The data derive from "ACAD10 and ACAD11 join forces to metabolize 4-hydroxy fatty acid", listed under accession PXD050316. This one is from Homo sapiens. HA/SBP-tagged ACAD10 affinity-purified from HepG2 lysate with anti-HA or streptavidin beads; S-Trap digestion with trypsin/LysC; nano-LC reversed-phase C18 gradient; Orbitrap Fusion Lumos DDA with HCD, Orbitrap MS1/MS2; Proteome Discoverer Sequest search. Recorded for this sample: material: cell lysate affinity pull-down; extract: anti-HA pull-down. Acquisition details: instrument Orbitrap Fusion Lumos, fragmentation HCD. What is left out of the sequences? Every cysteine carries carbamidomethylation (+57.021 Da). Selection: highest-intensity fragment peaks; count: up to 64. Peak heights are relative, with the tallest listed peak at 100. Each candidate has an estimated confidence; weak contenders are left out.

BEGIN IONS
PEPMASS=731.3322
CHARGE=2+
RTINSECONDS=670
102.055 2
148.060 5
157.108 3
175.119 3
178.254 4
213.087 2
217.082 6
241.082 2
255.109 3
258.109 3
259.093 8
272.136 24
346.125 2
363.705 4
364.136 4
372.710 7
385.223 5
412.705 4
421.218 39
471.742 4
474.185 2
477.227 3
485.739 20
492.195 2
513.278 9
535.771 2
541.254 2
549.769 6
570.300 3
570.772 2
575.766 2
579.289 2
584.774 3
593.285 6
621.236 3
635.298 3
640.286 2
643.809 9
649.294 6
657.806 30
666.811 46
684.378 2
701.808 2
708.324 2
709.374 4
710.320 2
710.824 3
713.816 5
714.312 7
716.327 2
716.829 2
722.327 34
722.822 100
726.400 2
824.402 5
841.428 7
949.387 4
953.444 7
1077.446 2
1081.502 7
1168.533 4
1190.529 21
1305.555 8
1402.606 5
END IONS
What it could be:
1. RDLQGRDEQSEE	secure, 99%
Modified residues: none
Chemical formula: C56H92N20O26
Calculated monoisotopic mass: 1460.6492 Da
Precursor mass error: +0.5 ppm
Matched intensity: 77%
Bonds covered: 11 of 11
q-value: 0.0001
Measured neutral mass: 1460.650 Da
Stretches of unproven order: none
Fragment matches: 148.060 = y1 | 364.136 = y3 | 492.195 = y4 | 621.236 = y5 | 949.387 = y8 | 1077.446 = y9 | 1190.529 = y10 | 1305.555 = y11 | 272.136 = b2 | 385.223 = b3 | 513.278 = b4 | 570.300 = b5 | 726.400 = b6 | 363.705 = b6^2+ | 841.428 = b7 | 421.218 = b7^2+ | 485.739 = b8^2+ | 549.769 = b9^2+ | 593.285 = b10^2+ | 657.806 = b11^2+ | 259.093 = y2-H2O | 346.125 = y3-H2O | 474.185 = y4-H2O | 255.109 = b2-NH3 | 709.374 = b6-NH3 | 824.402 = b7-NH3 | 412.705 = b7-NH3^2+ | 953.444 = b8-NH3 | 477.227 = b8-NH3^2+ | 1081.502 = b9-NH3 | 541.254 = b9-NH3^2+ | 1168.533 = b10-NH3 | 584.774 = b10-NH3^2+ | 649.294 = b11-NH3^2+ | 722.327 = prec-H2O^2+ | 722.822 = prec-NH3^2+ | 217.082 = internal-SE | 258.109 = internal-EQ | 102.055 = imm(E)